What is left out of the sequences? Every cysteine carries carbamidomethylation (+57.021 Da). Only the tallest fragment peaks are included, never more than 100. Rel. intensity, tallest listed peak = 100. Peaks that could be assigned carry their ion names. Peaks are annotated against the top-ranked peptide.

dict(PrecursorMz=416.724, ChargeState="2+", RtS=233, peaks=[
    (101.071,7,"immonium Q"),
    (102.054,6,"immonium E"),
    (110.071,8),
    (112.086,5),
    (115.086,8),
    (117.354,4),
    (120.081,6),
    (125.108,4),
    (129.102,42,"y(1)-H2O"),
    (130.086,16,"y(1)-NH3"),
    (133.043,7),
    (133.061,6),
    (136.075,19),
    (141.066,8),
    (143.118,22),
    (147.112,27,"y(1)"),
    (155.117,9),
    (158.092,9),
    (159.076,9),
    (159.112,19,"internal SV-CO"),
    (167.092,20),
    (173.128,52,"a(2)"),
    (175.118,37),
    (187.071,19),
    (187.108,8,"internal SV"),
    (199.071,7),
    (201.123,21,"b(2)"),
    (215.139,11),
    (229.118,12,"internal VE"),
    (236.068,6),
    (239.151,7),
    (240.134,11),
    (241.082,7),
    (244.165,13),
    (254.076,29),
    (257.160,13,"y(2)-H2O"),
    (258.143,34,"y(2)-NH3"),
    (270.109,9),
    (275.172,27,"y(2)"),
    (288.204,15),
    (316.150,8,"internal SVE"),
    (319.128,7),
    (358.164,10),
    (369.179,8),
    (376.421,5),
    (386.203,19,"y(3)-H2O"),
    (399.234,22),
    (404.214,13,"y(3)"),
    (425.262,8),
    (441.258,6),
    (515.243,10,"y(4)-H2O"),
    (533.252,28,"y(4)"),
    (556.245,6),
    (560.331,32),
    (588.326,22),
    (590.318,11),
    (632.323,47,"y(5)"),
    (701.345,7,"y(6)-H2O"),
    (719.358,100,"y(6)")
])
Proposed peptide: LSVEEQK, 0.99
Cleavages seen: 6 of 6
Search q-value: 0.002
Precursor neutral mass: 831.433 Da
Residues whose order the peaks leave open: none

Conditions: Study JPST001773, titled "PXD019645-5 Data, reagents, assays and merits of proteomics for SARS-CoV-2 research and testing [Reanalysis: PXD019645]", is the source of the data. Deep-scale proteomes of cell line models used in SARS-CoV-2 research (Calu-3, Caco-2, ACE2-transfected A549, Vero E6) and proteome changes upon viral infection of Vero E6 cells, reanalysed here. The digesting enzyme was trypsin. Tandem mass spectra were obtained on Orbitrap Fusion Lumos.